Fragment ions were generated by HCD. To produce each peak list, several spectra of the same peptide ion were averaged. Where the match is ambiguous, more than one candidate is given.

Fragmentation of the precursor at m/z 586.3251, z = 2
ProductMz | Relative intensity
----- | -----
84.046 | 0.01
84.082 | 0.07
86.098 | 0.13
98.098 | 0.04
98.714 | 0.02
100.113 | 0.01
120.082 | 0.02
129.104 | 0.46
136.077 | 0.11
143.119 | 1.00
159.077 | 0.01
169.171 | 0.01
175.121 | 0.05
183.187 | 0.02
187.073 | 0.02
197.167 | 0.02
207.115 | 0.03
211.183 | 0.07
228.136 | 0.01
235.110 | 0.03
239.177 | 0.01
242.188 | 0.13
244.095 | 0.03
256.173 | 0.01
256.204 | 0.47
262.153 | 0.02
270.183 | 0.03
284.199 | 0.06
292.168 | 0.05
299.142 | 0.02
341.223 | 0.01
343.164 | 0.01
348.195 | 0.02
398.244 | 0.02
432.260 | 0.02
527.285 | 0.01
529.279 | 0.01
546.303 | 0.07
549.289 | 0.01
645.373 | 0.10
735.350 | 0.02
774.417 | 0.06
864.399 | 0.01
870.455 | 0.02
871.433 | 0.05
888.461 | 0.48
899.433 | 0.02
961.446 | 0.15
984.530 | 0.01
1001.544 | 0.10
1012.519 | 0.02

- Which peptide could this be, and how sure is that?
  [Carbamidomethyl]-IINEVNGISR
P(correct): 99%
Alternatives: -

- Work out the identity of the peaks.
  * 143.12 = a1
* 888.46 = y8
* 256.20 = a2
* 86.10 = immonium L/I
* 1001.54 = y9
* 645.37 = y6
* 546.30 = y5
* 774.42 = y7
* 284.20 = b2
* 871.43 = y8-NH3
* 175.12 = y1
* 244.10 = NE internal
* 398.24 = b3
* 432.26 = y4
* 262.15 = y2
* 870.46 = y8-H2O
* 527.29 = b4
* 343.16 = NEV internal
* 228.14 = IN internal
* 84.05 = immonium E-H2O
* 529.28 = y5-NH3